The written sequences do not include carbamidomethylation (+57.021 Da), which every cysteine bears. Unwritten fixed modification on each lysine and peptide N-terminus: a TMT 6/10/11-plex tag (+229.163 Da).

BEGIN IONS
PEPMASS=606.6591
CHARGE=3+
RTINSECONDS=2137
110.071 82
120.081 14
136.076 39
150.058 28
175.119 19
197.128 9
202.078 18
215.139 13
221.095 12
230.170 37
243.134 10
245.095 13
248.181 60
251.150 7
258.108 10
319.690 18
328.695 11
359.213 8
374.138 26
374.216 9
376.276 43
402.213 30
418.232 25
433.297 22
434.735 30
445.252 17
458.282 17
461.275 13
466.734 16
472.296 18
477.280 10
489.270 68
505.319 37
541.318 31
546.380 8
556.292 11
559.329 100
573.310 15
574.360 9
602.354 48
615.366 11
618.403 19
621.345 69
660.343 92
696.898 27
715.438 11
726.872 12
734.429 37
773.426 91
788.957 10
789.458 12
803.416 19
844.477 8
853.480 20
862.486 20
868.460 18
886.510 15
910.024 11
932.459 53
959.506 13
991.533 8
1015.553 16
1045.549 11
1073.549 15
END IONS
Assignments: y1 = 175.119; tag ion = 230.170; b1 = 359.213; internal PM[Oxidation]E = 374.138; y3 = 374.216; y4 = 445.252; b2 = 472.296; b3-H2O = 541.318; b3 = 559.329; y5 = 573.310; y6 = 660.343; y7 = 773.426; b5 = 803.416; b6-CH4SO = 868.460; y8 = 886.510; b6 = 932.459; y9 = 1015.553; b7 = 1045.549
Likeliest peptide: EISPM[Oxidation]EIISQAAQR
Confidence: 99%
Calculated monoisotopic mass: 1816.9556 Da; Matched intensity: 36%; Bonds covered: 11 of 13; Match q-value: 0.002; Observed mass: 1816.955 Da

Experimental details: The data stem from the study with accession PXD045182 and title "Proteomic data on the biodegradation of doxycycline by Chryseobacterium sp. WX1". Sample organism: Chryseobacterium sp. P567. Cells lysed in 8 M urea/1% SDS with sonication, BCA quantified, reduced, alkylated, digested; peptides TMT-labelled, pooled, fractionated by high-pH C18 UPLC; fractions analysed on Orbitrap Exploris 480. The sample: strain: WX1; material: cells; time: 24 h; medium: doxycycline degradation medium. The peptides come from proteins digested with trypsin. Instrument: Orbitrap Exploris 480; fragmentation: HCD.